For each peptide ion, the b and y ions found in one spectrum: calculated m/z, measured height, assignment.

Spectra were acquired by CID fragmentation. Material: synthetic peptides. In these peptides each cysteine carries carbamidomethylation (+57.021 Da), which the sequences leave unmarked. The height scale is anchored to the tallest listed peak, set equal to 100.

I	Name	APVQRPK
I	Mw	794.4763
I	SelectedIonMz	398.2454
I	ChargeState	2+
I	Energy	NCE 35
n mass/charge INTENSITY assignment
1 724.4464 2 y6
2 627.3937 26 y5
3 552.3253 7 b5
4 528.3253 24 y4
5 362.7269 100 y6++
6 325.1927 4 b6++
7 314.2005 18 y5++
8 268.1656 4 b3
9 244.1656 5 y2
10 169.0972 12 b2
11 147.1128 2 y1

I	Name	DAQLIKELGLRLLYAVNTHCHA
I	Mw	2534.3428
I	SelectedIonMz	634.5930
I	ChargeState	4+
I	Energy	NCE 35
n mass/charge INTENSITY assignment
1 1155.1254 3 b20++
2 1081.6252 1 b10
3 1075.1100 1 b19++
4 1072.4629 3 y9
5 1054.5753 2 y18++
6 1006.5806 7 b18++
7 998.0333 9 y17++
8 968.5411 2 b9
9 956.0568 13 b17++
10 933.9858 11 y16++
11 911.5197 4 b8
12 909.3995 9 y8
13 899.0353 18 b16++
14 869.4645 10 y15++
15 849.5011 100 b15++
16 838.3624 22 y7
17 816.1057 27 b21+++
18 813.9825 43 b14++
19 812.9225 12 y14++
20 807.4459 15 y21+++
21 798.4356 30 b7
22 784.4117 11 y13++
23 783.7668 19 y20+++
24 770.4193 22 b20+++
25 741.0806 60 y19+++
26 739.2940 57 y6
27 732.4509 36 b13++
28 727.8697 6 y12++
29 717.0758 15 b19+++
30 703.3860 51 y18+++
31 675.9088 11 b12++
32 671.3895 10 b18+++
33 669.3930 6 b6
34 665.6913 49 y17+++
35 649.8192 7 y11++
36 625.2511 54 y5
37 622.9930 30 y16+++
38 619.3668 30 b11++
39 599.6926 30 b16+++
40 593.2771 9 y10++
41 579.9788 38 y15+++
42 566.6698 7 b15+++
43 542.9908 11 b14+++
44 542.2841 10 y14+++
45 541.2980 28 b5
46 536.7351 9 y9++
47 524.2034 28 y4
48 523.2769 7 y13+++
49 488.6363 4 b13+++
50 485.5822 4 y12+++
51 484.7742 8 b9++
52 456.2635 3 b8++
53 455.2034 6 y8++
54 450.9417 4 b12+++
55 428.2140 29 b4
56 419.6849 9 y7++
57 413.2469 4 b11+++
58 399.7214 4 b7++
59 387.1445 15 y3
60 370.1507 12 y6++
61 358.1591 2 y9+++
62 335.2001 2 b6++
63 315.1299 25 b3
64 313.1292 10 y5++
65 303.8047 2 y8+++
66 280.1257 1 y7+++
67 262.6053 8 y4++
68 247.1029 1 y6+++
69 227.1139 6 y2
70 209.0885 2 y5+++
71 187.0713 3 b2

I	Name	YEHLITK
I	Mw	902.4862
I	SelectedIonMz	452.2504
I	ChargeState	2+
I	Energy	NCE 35
n mass/charge INTENSITY assignment
1 757.3879 11 b6
2 740.4301 14 y6
3 656.3402 14 b5
4 611.3875 100 y5
5 543.2562 11 b4
6 474.3286 19 y4
7 430.1721 20 b3
8 370.7187 6 y6++
9 361.2445 20 y3
10 306.1974 45 y5++
11 293.1132 28 b2
12 248.1605 13 y2
13 147.1128 7 y1

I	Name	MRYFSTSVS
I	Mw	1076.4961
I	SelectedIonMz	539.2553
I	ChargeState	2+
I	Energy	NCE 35
n mass/charge INTENSITY assignment
1 972.4608 12 b8
2 873.3923 24 b7
3 790.3618 5 y7
4 786.3604 9 b6
5 685.3126 5 b5
6 598.2806 10 b4
7 486.7340 100 b8++
8 480.2300 5 y5
9 451.2122 3 b3
10 437.1998 12 b7++
11 393.1980 4 y4
12 292.1503 3 y3
13 288.1489 4 b2
14 205.1183 6 y2